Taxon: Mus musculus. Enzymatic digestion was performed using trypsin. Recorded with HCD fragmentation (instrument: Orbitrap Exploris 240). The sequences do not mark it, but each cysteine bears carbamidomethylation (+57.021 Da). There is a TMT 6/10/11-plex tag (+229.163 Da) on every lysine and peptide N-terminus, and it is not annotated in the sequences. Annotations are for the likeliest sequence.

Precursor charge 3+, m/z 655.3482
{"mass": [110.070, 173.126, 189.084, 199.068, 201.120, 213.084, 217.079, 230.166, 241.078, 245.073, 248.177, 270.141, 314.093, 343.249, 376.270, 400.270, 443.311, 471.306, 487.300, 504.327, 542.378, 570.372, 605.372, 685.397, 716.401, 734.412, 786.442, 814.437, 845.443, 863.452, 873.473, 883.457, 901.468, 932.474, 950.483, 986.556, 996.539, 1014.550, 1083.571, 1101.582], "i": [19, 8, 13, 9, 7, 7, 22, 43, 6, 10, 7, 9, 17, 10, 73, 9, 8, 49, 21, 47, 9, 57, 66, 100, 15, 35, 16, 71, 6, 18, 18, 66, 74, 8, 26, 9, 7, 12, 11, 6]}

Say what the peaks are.
376.270 y1 +K, 504.327 y2 +Q, 605.372 y3 +T, 734.412 y4 +E, 863.452 y5 +E, 950.483 y6 +S, 343.249 b1 +L, 400.270 b2 +G, 471.306 b3 +A, 570.372 b4 +V, 685.397 b5 +D, 814.437 b6 +E, 901.468 b7 +S, 1014.550 b8 +L, 1101.582 b9 +S, 487.300 y2-NH3, 716.401 y4-H2O, 845.443 y5-H2O, 932.474 y6-H2O, 883.457 b7-H2O, 996.539 b8-H2O, 1083.571 b9-H2O, 443.311 a3, 542.378 a4, 786.442 a6, 873.473 a7, 986.556 a8, 173.126 int. SL-CO, 189.084 int. ES-CO, 199.068 int. ES-H2O, 201.120 int. SL, 217.079 int. ES, 245.073 int. DE, 230.166 whole tag

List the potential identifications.
LGAVDESLSEETQK
Assignment confidence: 0.99